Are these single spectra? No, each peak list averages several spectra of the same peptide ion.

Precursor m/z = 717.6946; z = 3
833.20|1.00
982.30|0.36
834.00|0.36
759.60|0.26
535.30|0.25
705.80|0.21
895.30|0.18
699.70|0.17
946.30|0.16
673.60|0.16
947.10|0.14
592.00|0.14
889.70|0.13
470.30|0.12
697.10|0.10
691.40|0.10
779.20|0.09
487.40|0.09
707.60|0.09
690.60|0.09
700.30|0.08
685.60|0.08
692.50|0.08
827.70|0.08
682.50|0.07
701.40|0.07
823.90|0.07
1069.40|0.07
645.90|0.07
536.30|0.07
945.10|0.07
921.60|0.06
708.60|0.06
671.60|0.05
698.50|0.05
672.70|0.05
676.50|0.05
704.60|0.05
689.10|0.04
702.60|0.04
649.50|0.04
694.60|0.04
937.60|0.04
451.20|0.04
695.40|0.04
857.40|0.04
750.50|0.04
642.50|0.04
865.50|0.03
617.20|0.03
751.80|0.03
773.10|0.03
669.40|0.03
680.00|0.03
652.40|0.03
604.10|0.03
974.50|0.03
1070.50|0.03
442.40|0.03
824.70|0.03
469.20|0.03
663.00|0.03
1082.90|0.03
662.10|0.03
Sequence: STANIFATYLPEHMTLWR
Certainty: 99%
Share of listed intensity explained: 45%
Protein match: Aquaporin-7 (Aqp7, P56403)
Species: Rattus norvegicus
Residues the ladder does not order: S1-T2, A7-T8, P11-R18
Peak identities:
ion	m/z
y8	1069.40
y8 2+	535.30
y9 2+	592.00
y10 2+	673.60
y12 2+	759.60
y13 2+	833.20
y14 2+	889.70
y15 2+	946.30
y16 2+	982.30
b5	487.40
b5-H2O	469.20
b5-NH3	470.30
y8 iso1	1070.50

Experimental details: This one is from Rattus norvegicus. Fragment ions were generated by CID. The fragment scans are low resolution (about ±0.5 m/z).